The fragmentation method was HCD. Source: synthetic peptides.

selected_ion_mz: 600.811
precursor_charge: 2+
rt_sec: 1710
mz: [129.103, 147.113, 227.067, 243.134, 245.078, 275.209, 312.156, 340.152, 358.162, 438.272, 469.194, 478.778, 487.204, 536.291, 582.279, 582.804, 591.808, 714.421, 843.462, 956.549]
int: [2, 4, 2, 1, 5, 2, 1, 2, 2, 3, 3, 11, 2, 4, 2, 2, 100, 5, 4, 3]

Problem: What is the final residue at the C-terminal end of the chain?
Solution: Lysine, written K.

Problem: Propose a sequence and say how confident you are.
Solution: EDLELYYKK (99%)

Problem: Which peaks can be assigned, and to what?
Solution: 129.103 = y1-H2O; 147.113 = y1; 227.067 = b2-H2O; 243.134 = internal LE; 245.078 = b2; 275.209 = y2; 340.152 = b3-H2O; 358.162 = b3; 438.272 = y3; 469.194 = b4-H2O; 478.778 = y7^2; 487.204 = b4; 536.291 = y8^2; 582.279 = b5-H2O; 591.808 = precursor-H2O^2; 714.421 = y5; 843.462 = y6; 956.549 = y7

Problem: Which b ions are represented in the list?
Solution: b2, b3 and b4.

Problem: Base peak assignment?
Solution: Peak m/z 591.808 -> precursor-H2O^2: the whole peptide after loss of water.

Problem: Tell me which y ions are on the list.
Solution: y1, y2, y3, y5, y6, y7 and y8.